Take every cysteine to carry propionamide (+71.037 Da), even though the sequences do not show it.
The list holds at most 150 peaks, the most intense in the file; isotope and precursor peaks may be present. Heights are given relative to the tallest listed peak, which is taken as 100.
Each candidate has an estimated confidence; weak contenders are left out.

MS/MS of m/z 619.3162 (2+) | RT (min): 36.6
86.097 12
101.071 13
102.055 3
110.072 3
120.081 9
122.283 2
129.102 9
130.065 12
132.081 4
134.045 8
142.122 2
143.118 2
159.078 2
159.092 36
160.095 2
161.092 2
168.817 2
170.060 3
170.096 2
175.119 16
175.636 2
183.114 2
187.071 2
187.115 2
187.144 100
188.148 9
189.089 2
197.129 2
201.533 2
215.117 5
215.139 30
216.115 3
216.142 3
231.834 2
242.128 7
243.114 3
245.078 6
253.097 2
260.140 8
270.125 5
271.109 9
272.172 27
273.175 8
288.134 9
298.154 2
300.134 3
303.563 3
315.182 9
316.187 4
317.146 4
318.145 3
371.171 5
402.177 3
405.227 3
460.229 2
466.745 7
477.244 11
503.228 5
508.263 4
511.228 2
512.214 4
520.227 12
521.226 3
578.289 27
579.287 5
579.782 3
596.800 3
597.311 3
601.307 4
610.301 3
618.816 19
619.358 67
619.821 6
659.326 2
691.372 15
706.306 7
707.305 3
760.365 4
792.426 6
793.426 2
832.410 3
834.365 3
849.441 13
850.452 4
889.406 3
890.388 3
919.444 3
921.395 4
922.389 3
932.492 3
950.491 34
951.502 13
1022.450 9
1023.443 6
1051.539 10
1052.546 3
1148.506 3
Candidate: WTTGTITSSQR
Confidence in the match: high
PTMs: none | Formula: C52H84N16O19 | Backbone bonds with an ion: 8 of 10 | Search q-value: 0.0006 | Organism: Bos taurus | Neutral mass: 1236.618 Da
Annotation: 86.10: imm. L/I | 101.07: imm. Q | 159.09: imm. W | 160.10: imm. W+i | 175.12: y1 | 260.14: a2 | 270.13: b2-H2O | 288.13: b2 | 316.19: internal TIT | 371.17: b3-H2O | 466.75: y9-H2O²⁺ | 477.24: y4 | 578.29: y5 | 579.29: y5+i | 610.30: precursor-H2O²⁺ | 691.37: y6 | 792.43: y7 | 793.43: y7+i | 832.41: y8-NH3 | 849.44: y8 | 850.45: y8+i | 950.49: y9 | 951.50: y9+i | 1051.54: y10 | 1052.55: y10+i

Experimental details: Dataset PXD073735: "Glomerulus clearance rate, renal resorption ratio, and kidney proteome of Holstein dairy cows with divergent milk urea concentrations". The sample originates from Bos taurus. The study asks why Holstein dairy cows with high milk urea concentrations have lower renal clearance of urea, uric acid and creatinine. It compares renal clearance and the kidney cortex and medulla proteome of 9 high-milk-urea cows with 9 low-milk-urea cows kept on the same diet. The sample: strain: German Holstein; material: kidney cortex and medulla; medium: total mixed ration, 15% crude protein. Protease used: trypsin. Mass spectrometer used: Q Exactive HF.